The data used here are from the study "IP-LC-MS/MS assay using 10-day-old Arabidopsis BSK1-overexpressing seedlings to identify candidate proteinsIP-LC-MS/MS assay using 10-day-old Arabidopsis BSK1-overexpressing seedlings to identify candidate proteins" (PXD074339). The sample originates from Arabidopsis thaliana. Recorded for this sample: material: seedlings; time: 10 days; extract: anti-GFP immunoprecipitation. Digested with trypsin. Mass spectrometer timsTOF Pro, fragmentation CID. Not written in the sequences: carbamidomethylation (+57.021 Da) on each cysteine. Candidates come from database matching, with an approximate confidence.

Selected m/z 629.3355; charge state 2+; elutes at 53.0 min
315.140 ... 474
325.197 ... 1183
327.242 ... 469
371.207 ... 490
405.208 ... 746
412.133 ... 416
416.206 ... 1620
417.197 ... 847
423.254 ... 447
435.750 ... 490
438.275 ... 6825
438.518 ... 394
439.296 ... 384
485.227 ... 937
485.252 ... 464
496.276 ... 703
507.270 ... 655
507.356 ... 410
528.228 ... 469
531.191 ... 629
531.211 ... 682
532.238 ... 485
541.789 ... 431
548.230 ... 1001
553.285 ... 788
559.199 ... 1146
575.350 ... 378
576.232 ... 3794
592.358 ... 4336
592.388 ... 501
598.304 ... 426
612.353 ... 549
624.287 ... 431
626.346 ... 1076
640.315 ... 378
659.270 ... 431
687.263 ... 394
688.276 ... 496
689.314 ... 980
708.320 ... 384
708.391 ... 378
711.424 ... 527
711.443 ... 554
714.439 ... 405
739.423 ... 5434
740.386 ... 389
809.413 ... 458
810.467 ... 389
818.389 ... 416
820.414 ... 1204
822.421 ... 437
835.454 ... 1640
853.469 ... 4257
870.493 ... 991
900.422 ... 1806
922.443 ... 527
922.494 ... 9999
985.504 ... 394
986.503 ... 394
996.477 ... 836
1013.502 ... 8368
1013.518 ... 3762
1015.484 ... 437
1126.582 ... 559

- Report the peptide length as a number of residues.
  11 residues long.

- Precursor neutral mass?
  1256.656 Da [(m/z − 1.00728) × 2].

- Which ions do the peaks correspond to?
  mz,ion
820.414,y7+
438.275,b4+
592.358,b6+ +PG
739.423,b7+ +F
853.469,b8+ +N
1013.502,b9+ +C
1126.582,b10+ +L
835.454,b8-H2O+
996.477,b9-NH3+
711.424,a7+
985.504,a9+
576.232,int. PGFNC
689.314,int. PGFNCL
986.503,a9+ M+1

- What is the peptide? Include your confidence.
  LPVQPGFNCLL
Match probability: 0.98

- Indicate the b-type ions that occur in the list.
  b4, b6, b7, b8, b9 and b10.

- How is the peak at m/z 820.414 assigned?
  That peak, m/z 820.414, is y7+: the last 7 residues (PGFNCLL), charge 1+.

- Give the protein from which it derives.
  Bifunctional inhibitor/lipid-transfer protein/seed storage 2S albumin superfamily protein (At4g22513, A8MQX6), residues 105 to 115; it is shared, with other genes numbering 1.

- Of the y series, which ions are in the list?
  y7.